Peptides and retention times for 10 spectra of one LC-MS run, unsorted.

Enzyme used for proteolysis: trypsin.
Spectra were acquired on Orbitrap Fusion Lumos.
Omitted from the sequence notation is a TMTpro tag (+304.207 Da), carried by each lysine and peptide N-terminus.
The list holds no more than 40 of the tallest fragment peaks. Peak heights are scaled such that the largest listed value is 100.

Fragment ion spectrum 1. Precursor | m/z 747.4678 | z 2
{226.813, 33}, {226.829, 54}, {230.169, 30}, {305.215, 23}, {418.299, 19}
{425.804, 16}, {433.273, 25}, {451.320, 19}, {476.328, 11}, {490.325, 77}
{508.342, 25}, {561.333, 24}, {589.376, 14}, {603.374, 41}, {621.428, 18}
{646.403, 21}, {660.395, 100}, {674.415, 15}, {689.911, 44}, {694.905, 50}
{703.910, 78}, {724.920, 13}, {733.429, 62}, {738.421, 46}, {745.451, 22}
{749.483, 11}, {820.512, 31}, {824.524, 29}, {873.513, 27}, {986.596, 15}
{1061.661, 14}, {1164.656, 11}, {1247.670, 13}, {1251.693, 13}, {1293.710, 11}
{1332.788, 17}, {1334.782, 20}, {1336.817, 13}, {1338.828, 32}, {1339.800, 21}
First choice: QQLAQLGK [very high, 99%]
Assignments:
mz,ion
305.215,cleaved tag
433.273,b1
451.320,y1
508.342,y2
561.333,b2
621.428,y3
674.415,b3
745.451,b4
749.483,y4
820.512,y5
873.513,b5
986.596,b6
1061.661,y7
Eluted at 56.0 min

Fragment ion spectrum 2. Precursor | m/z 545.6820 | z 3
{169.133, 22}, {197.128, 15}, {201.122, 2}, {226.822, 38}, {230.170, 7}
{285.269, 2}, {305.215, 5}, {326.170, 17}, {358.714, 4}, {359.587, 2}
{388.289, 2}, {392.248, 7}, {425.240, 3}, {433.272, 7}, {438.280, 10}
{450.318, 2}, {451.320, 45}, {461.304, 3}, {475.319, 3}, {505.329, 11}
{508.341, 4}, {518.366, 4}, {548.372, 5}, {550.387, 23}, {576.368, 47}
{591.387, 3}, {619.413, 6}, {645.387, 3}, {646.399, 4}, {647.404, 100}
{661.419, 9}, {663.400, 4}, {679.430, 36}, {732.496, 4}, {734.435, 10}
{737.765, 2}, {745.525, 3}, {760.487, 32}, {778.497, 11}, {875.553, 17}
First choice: SLAAIPVEVK [very high, 99%]
Assignments:
mz,ion
169.133,PV-CO internal
197.128,PV internal
305.215,cleaved tag
326.170,PVE internal
392.248,b1
425.240,PVEV internal
438.280,y5²⁺
451.320,y1
505.329,b2
548.372,a3
550.387,y2
576.368,b3
619.413,a4
647.404,b4
661.419,y3-H2O
679.430,y3
732.496,a5
760.487,b5
778.497,y4
875.553,y5
Eluted at 75.0 min

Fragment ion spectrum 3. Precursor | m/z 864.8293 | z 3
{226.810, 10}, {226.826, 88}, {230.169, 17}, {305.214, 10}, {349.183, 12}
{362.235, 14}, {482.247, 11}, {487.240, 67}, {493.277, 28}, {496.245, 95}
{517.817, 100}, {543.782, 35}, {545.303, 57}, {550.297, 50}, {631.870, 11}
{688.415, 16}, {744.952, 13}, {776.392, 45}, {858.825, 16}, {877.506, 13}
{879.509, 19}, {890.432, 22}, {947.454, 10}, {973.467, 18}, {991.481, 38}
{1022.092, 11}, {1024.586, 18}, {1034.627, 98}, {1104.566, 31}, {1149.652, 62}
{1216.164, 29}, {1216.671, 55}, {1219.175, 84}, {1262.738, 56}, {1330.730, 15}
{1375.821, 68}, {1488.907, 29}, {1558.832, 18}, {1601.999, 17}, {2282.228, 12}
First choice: GMGPENTLILIDGKPVSSR [very high, 99%]
Assignments:
mz,ion
305.214,cleaved tag
349.183,y3
362.235,b1
493.277,b2
517.817,y7²⁺
545.303,y5
550.297,b3
631.870,y9²⁺
688.415,y10²⁺
744.952,y11²⁺
776.392,b5
858.825,precursor-H2O³⁺
890.432,b6
973.467,b7-H2O
991.481,b7
1022.092,y16²⁺
1024.586,b14²⁺
1034.627,y7
1104.566,b8
1149.652,y8
1262.738,y9
1330.730,b10
1375.821,y10
1488.907,y11
1558.832,b12
1601.999,y12
Eluted at 75.0 min

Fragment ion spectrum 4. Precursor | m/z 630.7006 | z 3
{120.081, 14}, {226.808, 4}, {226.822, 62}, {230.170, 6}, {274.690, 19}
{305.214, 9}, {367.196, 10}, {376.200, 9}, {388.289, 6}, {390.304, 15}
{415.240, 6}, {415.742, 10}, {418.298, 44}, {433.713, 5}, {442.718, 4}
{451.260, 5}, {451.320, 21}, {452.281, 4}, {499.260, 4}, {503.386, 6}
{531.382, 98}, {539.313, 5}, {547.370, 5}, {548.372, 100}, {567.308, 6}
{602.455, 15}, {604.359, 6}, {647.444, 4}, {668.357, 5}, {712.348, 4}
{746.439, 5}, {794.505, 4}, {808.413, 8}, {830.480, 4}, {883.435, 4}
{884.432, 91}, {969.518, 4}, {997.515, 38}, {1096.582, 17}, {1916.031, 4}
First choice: FDTTDLVFVPK [very high, 99%]
Assignments:
mz,ion
120.081,imm(F)
274.690,y2²⁺
305.214,cleaved tag
451.320,y1
452.281,b1
539.313,a2
548.372,y2
567.308,b2
647.444,y3
668.357,b3
794.505,y4
884.432,b5
969.518,a6
997.515,b6
1096.582,b7
Eluted at 85.8 min

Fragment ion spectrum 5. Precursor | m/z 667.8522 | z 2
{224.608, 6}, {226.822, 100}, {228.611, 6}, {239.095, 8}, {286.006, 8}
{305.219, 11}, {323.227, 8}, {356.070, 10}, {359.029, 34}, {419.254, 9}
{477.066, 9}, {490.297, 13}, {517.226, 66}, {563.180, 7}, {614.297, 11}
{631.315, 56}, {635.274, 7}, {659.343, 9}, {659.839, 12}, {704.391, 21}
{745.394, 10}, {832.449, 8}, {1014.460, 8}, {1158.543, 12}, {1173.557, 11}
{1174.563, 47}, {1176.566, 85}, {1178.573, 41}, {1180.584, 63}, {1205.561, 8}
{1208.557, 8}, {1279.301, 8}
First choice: NAVDQQAER [very high, 98%]
Assignments:
mz,ion
419.254,b1
490.297,b2
614.297,y5-NH3
631.315,y5
659.343,precursor-NH3²⁺
659.839,precursor-NH3²⁺ isotope
704.391,b4
832.449,b5
Eluted at 26.6 min

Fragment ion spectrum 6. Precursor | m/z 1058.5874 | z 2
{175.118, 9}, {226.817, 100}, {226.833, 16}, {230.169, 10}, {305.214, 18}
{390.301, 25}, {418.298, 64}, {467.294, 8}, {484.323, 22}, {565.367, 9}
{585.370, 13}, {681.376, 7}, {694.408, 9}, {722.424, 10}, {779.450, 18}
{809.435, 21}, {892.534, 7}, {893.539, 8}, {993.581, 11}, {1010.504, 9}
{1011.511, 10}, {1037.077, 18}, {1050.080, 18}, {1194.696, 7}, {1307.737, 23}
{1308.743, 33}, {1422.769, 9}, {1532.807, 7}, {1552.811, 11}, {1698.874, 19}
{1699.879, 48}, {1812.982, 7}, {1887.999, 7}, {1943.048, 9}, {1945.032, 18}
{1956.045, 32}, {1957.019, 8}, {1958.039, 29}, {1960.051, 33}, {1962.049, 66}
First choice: IFEDNSLTIGHTPLVR [very high, 99%]
Assignments:
mz,ion
175.118,y1
305.214,cleaved tag
390.301,a1
418.298,b1
467.294,y4-NH3
484.323,y4
565.367,b2
585.370,y5
694.408,b3
722.424,y6
779.450,y7
809.435,b4
892.534,y8
893.539,y8 isotope
993.581,y9
1010.504,b6
1011.511,b6 isotope
1050.080,precursor-NH3²⁺
1307.737,y12
1308.743,y12 isotope
1422.769,y13
1698.874,y15
Eluted at 77.2 min

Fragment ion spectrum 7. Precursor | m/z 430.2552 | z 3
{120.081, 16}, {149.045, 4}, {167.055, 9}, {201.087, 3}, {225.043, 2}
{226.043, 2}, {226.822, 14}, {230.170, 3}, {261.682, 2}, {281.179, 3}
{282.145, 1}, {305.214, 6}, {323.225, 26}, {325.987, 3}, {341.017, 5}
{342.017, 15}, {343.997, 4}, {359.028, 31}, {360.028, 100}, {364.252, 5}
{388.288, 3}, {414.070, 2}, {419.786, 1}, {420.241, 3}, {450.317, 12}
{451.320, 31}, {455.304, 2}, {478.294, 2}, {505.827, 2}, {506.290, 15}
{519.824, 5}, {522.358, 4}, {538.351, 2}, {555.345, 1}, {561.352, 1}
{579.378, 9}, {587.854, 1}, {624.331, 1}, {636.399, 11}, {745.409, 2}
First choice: NSFGGAK [very high, 99%]
Assignments:
mz,ion
120.081,imm(F)
261.682,y2²⁺
305.214,cleaved tag
451.320,y1
478.294,a2
506.290,b2
522.358,y2
579.378,y3
636.399,y4
Eluted at 36.4 min

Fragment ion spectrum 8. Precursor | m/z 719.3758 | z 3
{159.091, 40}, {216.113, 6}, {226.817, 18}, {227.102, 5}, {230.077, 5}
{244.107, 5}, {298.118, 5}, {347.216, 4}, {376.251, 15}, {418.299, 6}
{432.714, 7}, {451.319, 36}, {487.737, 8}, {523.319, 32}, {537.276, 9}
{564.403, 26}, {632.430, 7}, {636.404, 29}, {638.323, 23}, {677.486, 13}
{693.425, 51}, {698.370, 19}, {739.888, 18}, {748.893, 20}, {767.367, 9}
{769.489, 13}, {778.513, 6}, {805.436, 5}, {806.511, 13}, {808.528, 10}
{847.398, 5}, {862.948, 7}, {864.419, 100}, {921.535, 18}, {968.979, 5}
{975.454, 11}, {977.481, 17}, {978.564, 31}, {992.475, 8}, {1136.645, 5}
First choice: AFIGIDGWQPETGFTGR [very high, 99%]
Assignments:
mz,ion
159.091,imm(W)
216.113,GW-CO internal
227.102,PE internal
244.107,GW internal
376.251,b1
432.714,y8²⁺
487.737,y9-H2O²⁺
523.319,b2
537.276,y5
636.404,b3
638.323,y6
693.425,b4
767.367,y7
778.513,a5
806.511,b5
847.398,y8-NH3
864.419,y8
921.535,b6
975.454,y9-NH3
978.564,b7
992.475,y9
Eluted at 85.2 min

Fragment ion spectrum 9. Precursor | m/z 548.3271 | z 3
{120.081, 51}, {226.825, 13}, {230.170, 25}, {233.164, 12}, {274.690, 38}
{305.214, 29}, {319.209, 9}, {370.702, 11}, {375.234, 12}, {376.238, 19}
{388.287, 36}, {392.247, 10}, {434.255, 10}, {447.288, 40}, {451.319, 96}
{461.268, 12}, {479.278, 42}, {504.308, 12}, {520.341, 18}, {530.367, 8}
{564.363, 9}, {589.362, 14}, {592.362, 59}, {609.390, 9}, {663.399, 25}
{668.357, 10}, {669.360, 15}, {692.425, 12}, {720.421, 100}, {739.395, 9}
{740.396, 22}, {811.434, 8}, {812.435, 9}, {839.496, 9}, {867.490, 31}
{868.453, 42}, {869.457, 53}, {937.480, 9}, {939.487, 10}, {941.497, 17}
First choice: SSLQFIDPK [very high, 99%]
Assignments:
mz,ion
120.081,imm(F)
274.690,y2²⁺
305.214,cleaved tag
392.247,b1
451.319,y1
461.268,b2-H2O
479.278,b2
564.363,a3
592.362,b3
663.399,y3
692.425,a4
720.421,b4
839.496,a5
867.490,b5
Eluted at 71.0 min

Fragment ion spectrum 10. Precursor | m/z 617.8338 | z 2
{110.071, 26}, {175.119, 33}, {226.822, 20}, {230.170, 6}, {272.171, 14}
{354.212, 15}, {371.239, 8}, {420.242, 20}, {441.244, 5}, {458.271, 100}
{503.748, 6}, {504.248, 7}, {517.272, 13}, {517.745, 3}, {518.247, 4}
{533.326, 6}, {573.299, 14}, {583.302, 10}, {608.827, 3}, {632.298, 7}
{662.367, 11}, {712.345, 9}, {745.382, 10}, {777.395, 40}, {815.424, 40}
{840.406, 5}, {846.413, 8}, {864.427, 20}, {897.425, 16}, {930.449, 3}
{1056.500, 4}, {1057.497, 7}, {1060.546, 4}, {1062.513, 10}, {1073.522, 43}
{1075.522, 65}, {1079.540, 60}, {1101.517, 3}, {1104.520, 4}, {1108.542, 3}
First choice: DLEDSPVR [very high, 99%]
Assignments:
mz,ion
175.119,y1
354.212,y3-NH3
371.239,y3
420.242,b1
441.244,y4-NH3
458.271,y4
533.326,b2
573.299,y5
608.827,precursor-H2O²⁺
662.367,b3
777.395,b4
815.424,y7
846.413,b5-H2O
864.427,b5
1060.546,b7
Eluted at 45.2 min